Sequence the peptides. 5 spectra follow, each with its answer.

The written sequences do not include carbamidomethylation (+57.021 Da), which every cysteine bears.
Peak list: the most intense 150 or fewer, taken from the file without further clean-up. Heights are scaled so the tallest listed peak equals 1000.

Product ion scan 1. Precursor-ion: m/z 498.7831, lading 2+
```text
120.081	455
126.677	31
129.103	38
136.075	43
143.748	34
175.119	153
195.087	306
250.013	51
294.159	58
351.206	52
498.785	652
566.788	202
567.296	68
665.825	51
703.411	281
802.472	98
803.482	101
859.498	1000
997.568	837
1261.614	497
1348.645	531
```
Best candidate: HGVTQVLSR - 98%
Annotated peaks:
* 175.12 = y1+ +R
* 703.41 = y6+
* 802.47 = y7+ +V
* 859.50 = y8+ +G
* 195.09 = b2+ +HG
* 294.16 = b3+ +V
* 498.79 = p++
* 803.48 = y7+ isotope

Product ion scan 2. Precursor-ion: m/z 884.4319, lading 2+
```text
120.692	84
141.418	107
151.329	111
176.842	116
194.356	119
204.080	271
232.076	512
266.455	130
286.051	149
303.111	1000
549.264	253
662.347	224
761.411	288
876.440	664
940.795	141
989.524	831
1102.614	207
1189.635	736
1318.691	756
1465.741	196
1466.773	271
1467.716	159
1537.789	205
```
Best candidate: CAAFESLLDVIASESR - 99%
Annotated peaks:
* 549.26 = y5+
* 662.35 = y6+ +I
* 761.41 = y7+ +V
* 876.44 = y8+ +D
* 989.52 = y9+ +L
* 1102.61 = y10+ +L
* 1189.64 = y11+ +S
* 1318.69 = y12+ +E
* 1465.74 = y13+ +F
* 232.08 = b2+ +CA
* 303.11 = b3+ +A
* 204.08 = a2+

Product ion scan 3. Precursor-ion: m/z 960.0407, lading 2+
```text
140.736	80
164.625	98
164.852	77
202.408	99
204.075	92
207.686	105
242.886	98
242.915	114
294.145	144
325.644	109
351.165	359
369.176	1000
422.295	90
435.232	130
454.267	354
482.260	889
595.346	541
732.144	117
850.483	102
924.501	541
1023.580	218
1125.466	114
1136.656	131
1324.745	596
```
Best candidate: [Gln->pyro-Glu]-QVTGLLSTLVTSTFVIEK - 90%
Annotated peaks:
* 924.50 = y8+
* 1023.58 = y9+ +V
* 1136.66 = y10+ +L
* 1324.75 = y12+ +ST
* 369.18 = b4+
* 482.26 = b5+ +L
* 595.35 = b6+ +L
* 294.15 = b3-H2O+
* 351.17 = b4-H2O+
* 454.27 = a5+

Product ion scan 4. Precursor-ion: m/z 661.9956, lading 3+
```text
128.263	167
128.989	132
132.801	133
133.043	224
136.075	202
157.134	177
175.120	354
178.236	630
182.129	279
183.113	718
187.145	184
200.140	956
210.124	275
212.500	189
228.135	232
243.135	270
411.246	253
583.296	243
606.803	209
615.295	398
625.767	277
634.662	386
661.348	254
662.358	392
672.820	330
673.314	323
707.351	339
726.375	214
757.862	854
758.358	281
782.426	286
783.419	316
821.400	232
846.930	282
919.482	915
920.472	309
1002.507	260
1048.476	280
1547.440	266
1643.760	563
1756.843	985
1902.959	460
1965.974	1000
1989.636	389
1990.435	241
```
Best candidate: QVLEAVDYM[Oxidation]HSQGVVHR - 99%
Annotated peaks:
* 175.12 = y1+ +R
* 411.25 = y3+ +VH
* 782.43 = y7+
* 919.48 = y8+ +H
* 615.30 = y10++ +YM[Oxidation]
* 757.86 = y13++ +AVD
* 1643.76 = y14+ +E
* 1756.84 = y15+ +L
* 228.14 = b2+ +QV
* 583.30 = y10-CH4SO++
* 210.12 = b2-H2O+
* 200.14 = a2+
* 243.14 = int LE
* 136.08 = imm. Y
* 758.36 = y13++ isotope

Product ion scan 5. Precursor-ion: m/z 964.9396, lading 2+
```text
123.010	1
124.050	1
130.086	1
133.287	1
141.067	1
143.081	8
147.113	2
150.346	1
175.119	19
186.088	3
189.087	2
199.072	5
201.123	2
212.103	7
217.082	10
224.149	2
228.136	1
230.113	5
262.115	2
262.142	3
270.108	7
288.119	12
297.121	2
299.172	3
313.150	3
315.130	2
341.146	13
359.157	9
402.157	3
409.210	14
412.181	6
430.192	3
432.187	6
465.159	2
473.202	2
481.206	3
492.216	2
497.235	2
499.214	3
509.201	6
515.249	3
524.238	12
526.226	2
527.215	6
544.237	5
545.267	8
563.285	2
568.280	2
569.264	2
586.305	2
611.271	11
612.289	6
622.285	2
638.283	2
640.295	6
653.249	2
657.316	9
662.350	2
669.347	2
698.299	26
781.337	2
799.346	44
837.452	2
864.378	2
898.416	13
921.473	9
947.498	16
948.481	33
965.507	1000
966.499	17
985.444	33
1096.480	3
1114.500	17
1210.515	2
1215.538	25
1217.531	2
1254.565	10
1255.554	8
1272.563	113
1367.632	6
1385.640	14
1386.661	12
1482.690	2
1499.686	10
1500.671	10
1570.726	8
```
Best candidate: AASEANLGTESVTSSDFDK - 99%
Annotated peaks:
* 147.11 = y1+ +K
* 262.14 = y2+ +D
* 409.21 = y3+ +F
* 524.24 = y4+ +D
* 611.27 = y5+ +S
* 698.30 = y6+ +S
* 799.35 = y7+ +T
* 898.42 = y8+ +V
* 985.44 = y9+ +S
* 1114.50 = y10+ +E
* 1215.54 = y11+ +T
* 1272.56 = y12+ +G
* 1385.64 = y13+ +L
* 1499.69 = y14+ +N
* 1570.73 = y15+ +A
* 143.08 = b2+ +AA
* 230.11 = b3+ +S
* 359.16 = b4+ +E
* 430.19 = b5+ +A
* 544.24 = b6+ +N
* 657.32 = b7+ +L
* 130.09 = y1-NH3+
* 781.34 = y7-H2O+
* 1096.48 = y10-H2O+
* 1254.57 = y12-H2O+
* 1367.63 = y13-H2O+
* 212.10 = b3-H2O+
* 341.15 = b4-H2O+
* 412.18 = b5-H2O+
* 526.23 = b6-H2O+
* 527.22 = b6-NH3+
* 640.30 = b7-NH3+
* 186.09 = int AN
* 189.09 = int TS
* 199.07 = int SE-H2O
* 201.12 = int VT
* 217.08 = int SE
* 228.14 = int NL
* 270.11 = int ASE-H2O
* 288.12 = int ASE
* 297.12 = int EAN-H2O
* 299.17 = int ANL
* 315.13 = int EAN
* 465.16 = int SDFD

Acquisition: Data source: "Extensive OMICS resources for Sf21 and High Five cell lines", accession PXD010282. Species in the dataset: Spodoptera frugiperda and Trichoplusia ni. The proteins were cleaved with trypsin. These are deconvoluted peaks, so an ion of higher charge, the precursor included, can appear at its 1+ m/z.